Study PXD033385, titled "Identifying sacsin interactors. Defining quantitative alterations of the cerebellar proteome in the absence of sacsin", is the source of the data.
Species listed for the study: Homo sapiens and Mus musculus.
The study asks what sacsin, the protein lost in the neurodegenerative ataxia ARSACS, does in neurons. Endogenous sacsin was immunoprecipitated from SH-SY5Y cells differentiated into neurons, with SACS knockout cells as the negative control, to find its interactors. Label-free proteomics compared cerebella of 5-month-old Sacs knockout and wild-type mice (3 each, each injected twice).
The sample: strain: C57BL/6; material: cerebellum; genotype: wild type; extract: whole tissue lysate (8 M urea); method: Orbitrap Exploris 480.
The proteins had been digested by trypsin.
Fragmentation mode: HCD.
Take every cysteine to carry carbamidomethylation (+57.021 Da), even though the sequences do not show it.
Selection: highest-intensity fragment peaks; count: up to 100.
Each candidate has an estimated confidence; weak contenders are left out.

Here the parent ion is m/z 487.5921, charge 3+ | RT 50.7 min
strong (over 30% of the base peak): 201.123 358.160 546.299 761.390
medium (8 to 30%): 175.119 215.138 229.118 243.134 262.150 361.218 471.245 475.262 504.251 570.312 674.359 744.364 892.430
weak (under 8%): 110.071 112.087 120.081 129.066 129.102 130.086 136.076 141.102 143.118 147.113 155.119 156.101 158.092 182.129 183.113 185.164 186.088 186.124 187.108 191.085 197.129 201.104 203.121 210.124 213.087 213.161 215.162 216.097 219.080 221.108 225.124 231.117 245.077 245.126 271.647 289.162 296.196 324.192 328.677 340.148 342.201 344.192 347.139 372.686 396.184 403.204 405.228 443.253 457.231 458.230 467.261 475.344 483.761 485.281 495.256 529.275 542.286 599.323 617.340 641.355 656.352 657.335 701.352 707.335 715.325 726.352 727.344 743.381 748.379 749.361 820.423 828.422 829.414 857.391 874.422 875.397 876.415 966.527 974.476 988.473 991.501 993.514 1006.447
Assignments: 175.119 = y1 +R | 405.228 = y3 +VM | 542.286 = y4 +H | 271.647 = y4++ | 641.355 = y5 +V | 966.527 = y8 +PDL | 483.761 = y8++ | 396.184 = b4 | 495.256 = b5 +V | 707.335 = b7 +PD | 820.423 = b8 +L | 158.092 = y1-NH3 | 210.124 = b2-H2O | 467.261 = a5 | 110.071 = imm(H) | 112.087 = imm(R-NH3)
Call: QVE[Dehydrated]GVPDLVHVMR
Certainty: 0.25